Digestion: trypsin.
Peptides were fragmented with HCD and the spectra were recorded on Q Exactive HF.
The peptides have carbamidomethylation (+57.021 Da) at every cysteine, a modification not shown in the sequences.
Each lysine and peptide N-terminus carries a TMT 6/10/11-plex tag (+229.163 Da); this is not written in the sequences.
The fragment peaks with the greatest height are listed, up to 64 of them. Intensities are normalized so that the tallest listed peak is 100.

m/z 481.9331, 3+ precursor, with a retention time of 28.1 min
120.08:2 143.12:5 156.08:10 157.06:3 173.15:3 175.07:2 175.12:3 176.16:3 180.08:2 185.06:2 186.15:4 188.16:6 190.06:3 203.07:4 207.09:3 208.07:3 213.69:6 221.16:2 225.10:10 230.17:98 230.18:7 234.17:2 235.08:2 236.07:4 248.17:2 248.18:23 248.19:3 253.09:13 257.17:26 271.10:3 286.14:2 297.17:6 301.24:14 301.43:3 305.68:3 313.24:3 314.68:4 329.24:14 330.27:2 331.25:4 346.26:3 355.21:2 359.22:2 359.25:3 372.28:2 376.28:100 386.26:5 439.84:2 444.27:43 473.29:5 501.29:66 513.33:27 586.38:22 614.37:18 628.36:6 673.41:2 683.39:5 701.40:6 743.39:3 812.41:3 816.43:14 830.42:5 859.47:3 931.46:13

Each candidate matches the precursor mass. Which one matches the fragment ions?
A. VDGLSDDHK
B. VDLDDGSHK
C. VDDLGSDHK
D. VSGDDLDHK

A. Matching the b and y ions to the spectrum gives 14 for A, 6 for B, 9 for C and 9 for D.

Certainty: 99%
Peak identities:
y1: 376.28
intact tag: 230.17
b3: 501.29
b2: 444.27
y2: 513.33
y2²⁺: 257.17
a4: 586.38
b4: 614.37
b6: 816.43
b1: 329.24
a1: 301.24
b7: 931.46
internal DH: 253.09
internal DH-CO: 225.10
y3: 628.36
b5: 701.40
b5-H2O: 683.39
y5: 830.42
a3: 473.29
y3²⁺: 314.68
internal SD: 203.07
y1-NH3: 359.25
y4: 743.39
y3-H2O²⁺: 305.68
y5-H2O: 812.41
a5: 673.41
internal SD-H2O: 185.06
internal DGL: 286.14
internal SD-CO: 175.07